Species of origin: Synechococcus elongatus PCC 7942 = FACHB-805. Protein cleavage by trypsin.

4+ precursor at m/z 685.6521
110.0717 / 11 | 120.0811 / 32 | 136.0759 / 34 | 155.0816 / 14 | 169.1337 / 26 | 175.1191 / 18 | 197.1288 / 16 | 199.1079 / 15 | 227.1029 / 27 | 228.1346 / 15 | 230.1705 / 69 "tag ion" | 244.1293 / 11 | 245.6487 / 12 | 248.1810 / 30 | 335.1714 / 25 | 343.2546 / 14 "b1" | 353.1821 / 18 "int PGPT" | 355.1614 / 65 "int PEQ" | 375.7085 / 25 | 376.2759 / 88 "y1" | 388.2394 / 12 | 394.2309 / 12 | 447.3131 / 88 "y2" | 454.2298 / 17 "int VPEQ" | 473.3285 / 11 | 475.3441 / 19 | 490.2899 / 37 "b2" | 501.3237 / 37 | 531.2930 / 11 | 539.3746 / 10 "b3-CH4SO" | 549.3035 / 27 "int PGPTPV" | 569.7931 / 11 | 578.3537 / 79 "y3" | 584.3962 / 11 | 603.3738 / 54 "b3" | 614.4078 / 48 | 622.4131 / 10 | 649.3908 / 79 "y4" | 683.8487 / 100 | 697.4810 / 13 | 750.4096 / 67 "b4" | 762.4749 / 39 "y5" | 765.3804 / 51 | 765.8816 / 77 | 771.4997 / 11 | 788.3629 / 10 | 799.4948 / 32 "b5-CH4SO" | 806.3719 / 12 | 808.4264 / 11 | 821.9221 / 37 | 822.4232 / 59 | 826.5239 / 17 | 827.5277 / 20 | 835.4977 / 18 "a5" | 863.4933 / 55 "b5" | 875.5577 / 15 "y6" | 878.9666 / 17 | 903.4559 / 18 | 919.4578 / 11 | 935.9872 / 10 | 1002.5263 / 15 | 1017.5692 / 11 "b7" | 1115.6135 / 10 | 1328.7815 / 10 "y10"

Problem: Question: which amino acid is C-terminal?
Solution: Lysine (K)

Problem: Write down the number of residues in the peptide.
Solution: Length: 21 residues.

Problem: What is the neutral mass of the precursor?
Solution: Computed: 2738.579 Da. Method: (m/z − 1.00728) × 4.

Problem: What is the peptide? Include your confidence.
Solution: (+229.16)-LM(+15.99)LM(+15.99)IPGPTPVPEQVLLAMAK(+229.16) (prob. 90%)